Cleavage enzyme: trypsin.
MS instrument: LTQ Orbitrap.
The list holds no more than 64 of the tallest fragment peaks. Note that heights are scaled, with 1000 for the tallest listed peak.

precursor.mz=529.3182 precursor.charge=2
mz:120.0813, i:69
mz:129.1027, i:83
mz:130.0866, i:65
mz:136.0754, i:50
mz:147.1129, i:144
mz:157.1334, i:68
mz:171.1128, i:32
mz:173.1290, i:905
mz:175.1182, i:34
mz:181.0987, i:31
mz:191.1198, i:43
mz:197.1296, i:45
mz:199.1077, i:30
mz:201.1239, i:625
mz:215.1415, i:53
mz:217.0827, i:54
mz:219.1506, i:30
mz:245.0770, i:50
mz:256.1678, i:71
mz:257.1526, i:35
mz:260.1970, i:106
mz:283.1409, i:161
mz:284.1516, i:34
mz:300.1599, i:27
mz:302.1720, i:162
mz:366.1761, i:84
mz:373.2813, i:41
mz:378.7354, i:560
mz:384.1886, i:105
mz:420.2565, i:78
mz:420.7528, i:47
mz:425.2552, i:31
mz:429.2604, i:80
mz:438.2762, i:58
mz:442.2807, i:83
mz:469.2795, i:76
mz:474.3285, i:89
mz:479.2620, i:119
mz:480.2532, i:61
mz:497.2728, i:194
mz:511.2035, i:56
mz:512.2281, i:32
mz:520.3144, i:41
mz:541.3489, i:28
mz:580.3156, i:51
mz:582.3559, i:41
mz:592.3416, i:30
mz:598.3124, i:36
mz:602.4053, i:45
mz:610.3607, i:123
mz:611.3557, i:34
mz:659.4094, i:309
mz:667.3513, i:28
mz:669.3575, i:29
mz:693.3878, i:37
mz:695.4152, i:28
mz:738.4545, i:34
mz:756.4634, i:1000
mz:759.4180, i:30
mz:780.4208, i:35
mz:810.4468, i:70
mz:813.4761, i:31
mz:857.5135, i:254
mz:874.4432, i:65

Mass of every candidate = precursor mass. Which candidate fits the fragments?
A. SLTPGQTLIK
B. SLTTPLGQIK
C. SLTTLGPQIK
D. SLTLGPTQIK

Option A, SLTPGQTLIK.

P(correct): 99%
Assignments: y7 (756.4634); a2 (173.1290); b2 (201.1239); y7²⁺ (378.7354); y6 (659.4094); y8 (857.5135); internal PGQTL (497.2728); b3 (302.1720); internal PGQ (283.1409); y1 (147.1129); internal PGQTLI (610.3607); y2 (260.1970); internal TPGQ (384.1886); y4 (474.3285); y1-H2O (129.1027); y8²⁺ (429.2604); y8-H2O²⁺ (420.2565); y1-NH3 (130.0866); internal LT (215.1415); internal LT-H2O (197.1296); precursor-H2O²⁺ (520.3144); y3 (373.2813); b8-H2O (780.4208); y7-H2O (738.4545); internal TP-CO (171.1128); internal TP-H2O (181.0987); internal TP (199.1077)